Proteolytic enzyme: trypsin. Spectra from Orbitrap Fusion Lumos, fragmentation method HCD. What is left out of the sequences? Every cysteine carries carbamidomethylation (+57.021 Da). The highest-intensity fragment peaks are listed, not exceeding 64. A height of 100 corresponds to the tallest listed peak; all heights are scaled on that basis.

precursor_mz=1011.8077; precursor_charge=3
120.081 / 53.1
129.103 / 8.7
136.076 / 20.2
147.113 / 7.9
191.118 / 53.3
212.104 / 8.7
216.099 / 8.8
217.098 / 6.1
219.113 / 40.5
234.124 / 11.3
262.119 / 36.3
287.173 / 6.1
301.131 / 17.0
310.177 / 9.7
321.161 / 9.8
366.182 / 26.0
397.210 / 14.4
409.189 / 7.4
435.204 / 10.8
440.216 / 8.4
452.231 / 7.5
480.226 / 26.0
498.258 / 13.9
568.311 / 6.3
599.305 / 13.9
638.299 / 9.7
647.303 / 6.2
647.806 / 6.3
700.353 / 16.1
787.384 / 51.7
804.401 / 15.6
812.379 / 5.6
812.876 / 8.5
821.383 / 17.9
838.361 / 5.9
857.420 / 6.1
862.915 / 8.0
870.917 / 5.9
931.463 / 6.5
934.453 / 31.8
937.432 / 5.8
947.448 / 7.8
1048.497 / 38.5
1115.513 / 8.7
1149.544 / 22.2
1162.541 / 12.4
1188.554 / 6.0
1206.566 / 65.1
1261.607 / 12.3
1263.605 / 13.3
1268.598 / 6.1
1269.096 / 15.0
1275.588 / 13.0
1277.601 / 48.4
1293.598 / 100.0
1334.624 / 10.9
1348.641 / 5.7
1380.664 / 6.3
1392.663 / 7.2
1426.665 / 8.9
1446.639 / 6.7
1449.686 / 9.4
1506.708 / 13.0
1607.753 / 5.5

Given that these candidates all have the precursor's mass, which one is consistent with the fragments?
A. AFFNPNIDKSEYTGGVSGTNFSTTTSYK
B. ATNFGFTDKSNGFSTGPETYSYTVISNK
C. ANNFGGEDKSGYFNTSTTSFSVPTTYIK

AFFNPNIDKSEYTGGVSGTNFSTTTSYK, choice A. b and y ion matches: 29 for A, 2 for B and 1 for C.

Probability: 0.99
Assigned peaks: 147.113 -> y1; 310.177 -> y2; 397.210 -> y3; 498.258 -> y4; 599.305 -> y5; 700.353 -> y6; 787.384 -> y7; 934.453 -> y8; 1048.497 -> y9; 1149.544 -> y10; 1206.566 -> y11; 1293.598 -> y12; 647.303 -> y12^2; 1392.663 -> y13; 1449.686 -> y14; 1506.708 -> y15; 1607.753 -> y16; 1115.513 -> y21^2; 1277.601 -> y24^2; 1334.624 -> y25^2; 219.113 -> b2; 366.182 -> b3; 480.226 -> b4; 804.401 -> b7; 1263.605 -> b11; 1426.665 -> b12; 821.383 -> b15^2; 870.917 -> b16^2; 1268.598 -> b24^2; 129.103 -> y1-H2O; 1188.554 -> y11-H2O; 1275.588 -> y12-H2O; 638.299 -> y12-H2O^2; 1269.096 -> y24-NH3^2; 812.379 -> b15-H2O^2; 812.876 -> b15-NH3^2; 191.118 -> a2; 452.231 -> a4; 212.104 -> int. NP; 216.099 -> int. TN; 234.124 -> int. FN-CO; 262.119 -> int. FN; 409.189 -> int. FFN; 440.216 -> int. PNID; 568.311 -> int. PNIDK; 120.081 -> F immonium; 136.076 -> Y immonium; 647.806 -> y12^2 isotope